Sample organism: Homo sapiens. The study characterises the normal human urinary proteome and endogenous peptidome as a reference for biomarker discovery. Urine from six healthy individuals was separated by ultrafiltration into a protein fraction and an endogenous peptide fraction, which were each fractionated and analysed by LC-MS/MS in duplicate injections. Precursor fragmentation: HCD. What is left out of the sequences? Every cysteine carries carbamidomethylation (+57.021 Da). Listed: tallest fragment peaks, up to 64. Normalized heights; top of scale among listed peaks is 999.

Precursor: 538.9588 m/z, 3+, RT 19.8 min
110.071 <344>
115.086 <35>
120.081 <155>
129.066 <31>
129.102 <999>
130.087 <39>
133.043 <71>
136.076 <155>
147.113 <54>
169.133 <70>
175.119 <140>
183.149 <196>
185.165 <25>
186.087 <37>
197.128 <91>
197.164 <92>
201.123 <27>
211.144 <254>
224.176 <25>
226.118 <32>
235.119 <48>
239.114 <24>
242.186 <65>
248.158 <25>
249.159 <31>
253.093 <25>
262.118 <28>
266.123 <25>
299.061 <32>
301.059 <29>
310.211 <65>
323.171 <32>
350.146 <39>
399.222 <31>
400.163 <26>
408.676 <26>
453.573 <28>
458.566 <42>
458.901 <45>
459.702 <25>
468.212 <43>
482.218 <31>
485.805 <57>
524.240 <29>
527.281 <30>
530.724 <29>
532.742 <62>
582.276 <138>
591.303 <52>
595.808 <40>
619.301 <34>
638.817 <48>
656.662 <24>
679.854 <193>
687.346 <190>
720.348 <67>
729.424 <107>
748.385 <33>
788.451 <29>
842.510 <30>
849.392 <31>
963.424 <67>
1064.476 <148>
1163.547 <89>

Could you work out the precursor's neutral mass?
Evaluating 3 × (m/z − 1.00728) gives 1613.855 Da.

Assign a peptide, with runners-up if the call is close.
- KIPLVTNEECQKR (secure, 99%)

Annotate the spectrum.
687.346 y11(2+)
1064.476 y8
175.119 y1
582.276 y9(2+)
1163.547 y9
133.043 C(cam) immonium
963.424 y7
720.348 y5
242.186 b2
310.211 PLV internal
532.742 y8(2+)
591.303 y4
638.817 y10(2+)
458.901 y11(3+) 13C
458.566 y11(3+)
482.218 y7(2+)
849.392 y6
224.176 b2-H2O